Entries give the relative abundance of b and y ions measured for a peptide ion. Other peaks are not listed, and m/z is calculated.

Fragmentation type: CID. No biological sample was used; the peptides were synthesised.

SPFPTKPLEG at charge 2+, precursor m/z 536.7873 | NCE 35
888.483|16 [y8]  868.493|8 [b8]  741.414|96 [y7]
658.356|4 [b6]  644.361|10 [y6]  543.314|1 [y5]
530.261|2 [b5]  499.271|29 [b9++]  493.271|15 [y9++]
444.745|100 [y8++]  434.750|3 [b8++]  429.213|2 [b4]
415.219|7 [y4]  371.211|18 [y7++]  332.160|41 [b3]
205.082|2 [y2]  185.092|7 [b2]

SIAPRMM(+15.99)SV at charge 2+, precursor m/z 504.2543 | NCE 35
890.422|3 [b8]  807.385|55 [y7]  803.390|9 [b7]
736.348|52 [y6]  483.194|5 [y4]  460.738|3 [y8++]
445.715|24 [b8++]  404.196|100 [y7++]  402.199|4 [b7++]
369.213|11 [b4]  352.154|1 [y3]  272.160|18 [b3]
205.118|3 [y2]  201.123|23 [b2]

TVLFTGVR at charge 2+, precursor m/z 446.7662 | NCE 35
692.409|100 [y6]  579.325|24 [y5]  562.324|3 [b5]
461.276|3 [b4]  432.257|14 [y4]  346.708|7 [y6++]
331.209|6 [y3]  314.207|11 [b3]  201.123|36 [b2]
175.119|3 [y1]

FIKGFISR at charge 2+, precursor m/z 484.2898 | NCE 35
820.504|8 [y7]  793.461|5 [b7]  707.420|66 [y6]
706.429|6 [b6]  593.345|5 [b5]  579.325|100 [y5]
522.303|10 [y4]  446.276|10 [b4]  410.756|18 [y7++]
397.234|6 [b7++]  389.255|13 [b3]  375.235|11 [y3]
354.214|84 [y6++]  353.718|6 [b6++]  297.176|1 [b5++]
262.151|6 [y2]  261.160|9 [b2]  223.642|1 [b4++]
175.119|9 [y1]

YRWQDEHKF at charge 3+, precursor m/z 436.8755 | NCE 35
1015.438|1 [b7]  878.379|5 [b6]  749.337|35 [b5]
675.310|17 [y5]  634.310|5 [b4]  573.278|22 [y8++]
572.270|53 [b8++]  560.283|8 [y4]  508.223|12 [b7++]
506.251|7 [b3]  495.227|11 [y7++]  431.240|100 [y3]
402.188|3 [y6++]  375.172|7 [b5++]  338.158|7 [y5++]
320.172|14 [b2]  317.658|8 [b4++]  294.181|16 [y2]
280.645|24 [y4++]  253.629|4 [b3++]  216.124|17 [y3++]
166.086|16 [y1]

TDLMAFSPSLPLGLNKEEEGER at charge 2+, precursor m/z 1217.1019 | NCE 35
1972.997|5 [y18]  1943.978|5 [b18]  1901.960|11 [y17]
1814.936|2 [b17]  1754.892|30 [y16]  1667.860|80 [y15]
1570.807|8 [y14]  1557.798|2 [b15]  1483.775|8 [y13]
1443.755|1 [b14]  1370.691|100 [y12]  1273.650|5 [b12]
1166.578|2 [y21++]  1160.566|19 [b11]  1130.046|1 [b21++]
1109.065|58 [y20++]  1103.533|7 [y9]  1063.513|6 [b10]
1052.523|8 [y19++]  990.449|11 [y8]  987.002|12 [y18++]
972.493|4 [b18++]  951.484|8 [y17++]  950.429|2 [b9]
877.950|17 [y16++]  876.406|6 [y7]  834.434|15 [y15++]
785.907|1 [y14++]  766.344|5 [b7]  748.311|7 [y6]
742.391|1 [y13++]  685.849|6 [y12++]  679.312|4 [b6]
619.268|5 [y5]  532.244|5 [b5]  490.226|4 [y4]
361.183|2 [y3]

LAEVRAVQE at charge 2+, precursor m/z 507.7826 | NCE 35
901.474|6 [y8]  867.505|44 [b8]  830.437|50 [y7]
739.446|100 [b7]  701.394|22 [y6]  640.378|10 [b6]
602.326|27 [y5]  569.341|14 [b5]  451.241|5 [y8++]
446.225|7 [y4]  434.256|88 [b8++]  415.722|14 [y7++]
413.239|8 [b4]  375.187|5 [y3]  370.227|6 [b7++]
320.692|1 [b6++]  314.171|12 [b3]  276.119|33 [y2]
185.128|23 [b2]  148.060|5 [y1]

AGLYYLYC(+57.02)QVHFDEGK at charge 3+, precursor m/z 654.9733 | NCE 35
946.438|4 [y15++]  917.927|7 [y14++]  880.393|2 [b14++]
861.385|72 [y13++]  844.424|3 [b7]  815.872|1 [b13++]
779.853|100 [y12++]  732.331|2 [y6]  698.322|40 [y11++]
681.361|7 [b6]  641.780|37 [y10++]  595.272|1 [y5]
568.277|8 [b5]  560.248|11 [y9++]  480.233|1 [y8++]
405.213|5 [b4]  366.669|1 [y6++]  333.177|1 [y3]
242.150|4 [b3]

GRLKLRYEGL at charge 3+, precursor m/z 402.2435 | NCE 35
750.414|1 [y6]  637.330|2 [y5]  537.314|100 [b9++]
508.804|24 [b8++]  455.309|3 [b4]  444.282|3 [b7++]
375.711|1 [y6++]  362.751|3 [b6++]  327.214|1 [b3]
284.700|2 [b5++]  214.130|1 [b2]  189.123|4 [y2]
132.102|4 [y1]

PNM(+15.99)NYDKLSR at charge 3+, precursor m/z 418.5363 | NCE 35
895.463|2 [y7]  751.272|11 [b6]  636.245|4 [b5]
618.357|9 [y5]  578.774|91 [y9++]  540.245|4 [b9++]
521.753|100 [y8++]  503.330|18 [y4]  473.181|9 [b4]
448.235|7 [y7++]  391.214|65 [y6++]  375.235|51 [y3]
359.138|4 [b3]  309.682|5 [y5++]  262.151|20 [y2]
252.169|16 [y4++]  212.103|7 [b2]  175.119|5 [y1]

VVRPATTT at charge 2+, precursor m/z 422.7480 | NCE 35
745.420|6 [y7]  725.430|55 [b7]  646.352|29 [y6]
624.383|32 [b6]  523.335|8 [b5]  490.251|49 [y5]
393.198|4 [y4]  373.214|36 [y7++]  363.219|100 [b7++]
355.245|67 [b3]  322.161|5 [y3]  226.653|2 [b4++]
221.113|18 [y2]  199.144|12 [b2]  120.066|2 [y1]